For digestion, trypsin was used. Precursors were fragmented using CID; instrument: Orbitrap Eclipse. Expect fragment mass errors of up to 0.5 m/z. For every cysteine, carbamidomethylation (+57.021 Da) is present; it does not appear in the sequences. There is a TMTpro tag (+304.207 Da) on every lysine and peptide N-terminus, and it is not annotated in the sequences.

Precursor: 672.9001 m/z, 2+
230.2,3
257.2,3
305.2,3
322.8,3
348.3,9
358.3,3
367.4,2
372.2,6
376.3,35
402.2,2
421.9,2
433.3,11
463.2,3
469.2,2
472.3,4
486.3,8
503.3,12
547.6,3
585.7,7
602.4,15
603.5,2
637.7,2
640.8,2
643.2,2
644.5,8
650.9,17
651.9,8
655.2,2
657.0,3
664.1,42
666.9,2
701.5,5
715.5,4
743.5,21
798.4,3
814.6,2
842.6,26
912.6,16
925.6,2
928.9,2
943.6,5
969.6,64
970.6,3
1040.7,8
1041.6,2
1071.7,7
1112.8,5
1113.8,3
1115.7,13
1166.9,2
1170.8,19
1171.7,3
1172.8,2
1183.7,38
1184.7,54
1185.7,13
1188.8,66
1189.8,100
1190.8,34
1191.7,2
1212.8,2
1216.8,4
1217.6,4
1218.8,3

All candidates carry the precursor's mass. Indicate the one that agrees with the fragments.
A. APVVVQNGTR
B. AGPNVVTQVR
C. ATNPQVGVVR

B - AGPNVVTQVR.

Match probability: 99%
Identified fragments:
969.6 → y9
664.1 → parent-H2O++
376.3 → b1
842.6 → b6
743.5 → b5
1170.8 → b9
912.6 → y8
602.4 → y5
503.3 → y4
433.3 → b2
348.3 → a1
644.5 → b4
486.3 → y4-NH3
1071.7 → b8
943.6 → b7
701.5 → y6
715.5 → a5
970.6 → y9 isotope
798.4 → y7-NH3
1171.7 → b9 isotope
257.2 → y2-NH3
925.6 → b7-H2O
603.5 → y5 isotope